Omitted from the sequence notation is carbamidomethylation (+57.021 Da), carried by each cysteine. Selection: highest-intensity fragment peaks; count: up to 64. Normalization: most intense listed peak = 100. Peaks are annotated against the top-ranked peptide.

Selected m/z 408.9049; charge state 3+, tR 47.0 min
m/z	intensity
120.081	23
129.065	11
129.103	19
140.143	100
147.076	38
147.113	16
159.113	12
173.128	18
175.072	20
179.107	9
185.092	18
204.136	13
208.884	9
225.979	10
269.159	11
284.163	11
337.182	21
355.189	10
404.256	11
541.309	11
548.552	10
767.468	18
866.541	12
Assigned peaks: y(1) +K 147.11 | y(2) +G 204.14 | y(3)++ +L 159.11 | y(4) +S 404.26 | y(5) +H 541.31 | y(7) +LI 767.47 | y(8) +V 866.54 | b(2) +SS 175.07 | y(1)-H2O 129.10 | a(2) 147.08 | internal-PSV 284.16
Matches:
1) SSPSVLIHSLGK [firm]
Modifications: none
Chemical formula: C54H93N15O17
Calculated monoisotopic mass: 1223.6874 Da
Precursor error: +4.5 ppm
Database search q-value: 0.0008
Protein match: Ankycorbin (RAI14, Q9P0K7)
Protein positions: 411-422
Species: Homo sapiens
Neutral mass: 1223.693 Da
Residues whose order the peaks leave open: P3-S4

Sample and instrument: organism=Homo sapiens. The study asks how the TGFβ-induced circular RNA circITGB6 promotes epithelial-mesenchymal transition and metastasis. The proteins had been digested by trypsin. Data were collected with HCD fragmentation on Q Exactive.